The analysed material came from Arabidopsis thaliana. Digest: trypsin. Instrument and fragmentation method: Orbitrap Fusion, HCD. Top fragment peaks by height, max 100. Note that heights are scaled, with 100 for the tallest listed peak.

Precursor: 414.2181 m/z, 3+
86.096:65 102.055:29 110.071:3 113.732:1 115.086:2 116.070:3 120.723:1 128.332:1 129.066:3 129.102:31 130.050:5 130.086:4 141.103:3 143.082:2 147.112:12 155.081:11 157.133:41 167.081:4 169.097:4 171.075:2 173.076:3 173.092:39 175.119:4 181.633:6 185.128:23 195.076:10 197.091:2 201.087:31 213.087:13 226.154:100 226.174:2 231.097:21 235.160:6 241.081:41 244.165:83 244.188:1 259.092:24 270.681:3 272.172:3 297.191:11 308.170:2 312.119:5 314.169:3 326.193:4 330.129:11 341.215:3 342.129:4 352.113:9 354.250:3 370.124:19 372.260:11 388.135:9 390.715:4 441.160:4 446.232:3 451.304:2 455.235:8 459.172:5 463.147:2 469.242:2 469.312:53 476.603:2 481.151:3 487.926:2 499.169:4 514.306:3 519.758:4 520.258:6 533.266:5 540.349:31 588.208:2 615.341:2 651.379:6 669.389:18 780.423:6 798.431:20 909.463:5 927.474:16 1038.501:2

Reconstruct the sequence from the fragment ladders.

For precursor m/z 414.2181 and charge 3+: neutral mass 1239.632 Da.

y series, reading in from the C-terminus, initial value water plus a proton (19.018):
y1 147.112: +128.094 = K
y2 244.165: +97.053 = P
y3 372.260: +128.095 = K
y4 469.312: +97.052 = P
y5 540.349: +71.037 = A
y6 669.389: +129.040 = E
y7 798.431: +129.042 = E
y8 927.474: +129.043 = E
From: last y ion; to: whole peptide (MH+); difference: 313.17 = an unread stretch

b fragments, read from the N-terminus, starting with one proton (1.007):
b2 185.128: +184.121 = tentatively A + L/I, order unknown
b3 314.169: +129.041 = E

Result: <184.121>EEEEAPKPK, incomplete where a mass is shown.

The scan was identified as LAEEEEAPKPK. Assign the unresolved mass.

- LA: calculated 184.121, observed 184.121
Total: 1239.635 Da calculated, 1239.632 Da from the precursor.

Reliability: 99%
Annotated peaks:
y2-H2O	226.154
y2	244.165
immonium L/I	86.096
y4	469.312
a2	157.133
int EE-H2O	241.081
int AE-CO	173.092
y5	540.349
int AE	201.087
y1-H2O	129.102
immonium E	102.055
int EE	259.092
b2	185.128
int EE-CO	231.097
y7	798.431
int EEE-H2O	370.124
y6	669.389
y8	927.474
y1	147.112
int AEE	330.129
int APK	297.191
y3	372.260
int EEE	388.135
y8-H2O^2	455.235
y6-H2O	651.379
y4^2	235.160
y7-H2O	780.423
y8-H2O	909.463
int AEE-H2O	312.119
int AEEE	459.172
y9-H2O^2	519.758
y7-H2O^2	390.715
y1-NH3	130.086
int AP	169.097
y6-H2O^2	326.193
y5^2	270.681
b3	314.169
int AP-CO	141.103
y3-H2O	354.250
y4-H2O	451.304
y9-H2O	1038.501